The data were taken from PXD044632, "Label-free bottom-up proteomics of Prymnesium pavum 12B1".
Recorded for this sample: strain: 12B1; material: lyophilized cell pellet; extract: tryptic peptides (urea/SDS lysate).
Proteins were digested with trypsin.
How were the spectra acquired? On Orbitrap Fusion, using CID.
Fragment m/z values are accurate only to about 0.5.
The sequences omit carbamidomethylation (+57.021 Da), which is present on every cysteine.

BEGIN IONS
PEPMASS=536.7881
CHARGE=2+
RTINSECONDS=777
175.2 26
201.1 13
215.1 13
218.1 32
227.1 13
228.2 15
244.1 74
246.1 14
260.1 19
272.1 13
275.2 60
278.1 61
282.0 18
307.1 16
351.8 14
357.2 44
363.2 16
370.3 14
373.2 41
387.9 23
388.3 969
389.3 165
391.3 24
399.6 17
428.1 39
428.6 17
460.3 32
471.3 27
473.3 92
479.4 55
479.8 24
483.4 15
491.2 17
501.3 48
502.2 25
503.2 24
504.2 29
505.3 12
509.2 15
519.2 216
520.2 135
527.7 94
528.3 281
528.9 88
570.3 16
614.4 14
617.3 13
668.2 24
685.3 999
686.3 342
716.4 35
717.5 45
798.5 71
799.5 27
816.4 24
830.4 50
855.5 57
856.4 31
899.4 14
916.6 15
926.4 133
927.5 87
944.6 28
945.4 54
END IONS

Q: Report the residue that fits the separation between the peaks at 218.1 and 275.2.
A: Taking the difference yields 57.1, in agreement with glycine (G), residue mass 57.0.

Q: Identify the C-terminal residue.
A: K, that is, lysine.

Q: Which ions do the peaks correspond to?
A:
  218.1 y(2)
  275.2 y(3)
  357.2 b(3)
  388.3 y(4)
  389.3 y(4) isotope
  471.3 a(5)
  527.7 precursor-H2O++
  570.3 b(6)
  685.3 b(7)
  686.3 b(7) isotope
  716.4 y(8)
  798.5 b(8)
  799.5 b(8) isotope
  855.5 b(9)
  856.4 b(9) isotope
  926.4 b(10)
  927.5 b(10) isotope

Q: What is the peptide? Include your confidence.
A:
#1 RAEAAADIGAK (confidence 0.99)

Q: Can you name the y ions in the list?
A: y2, y3, y4 and y8.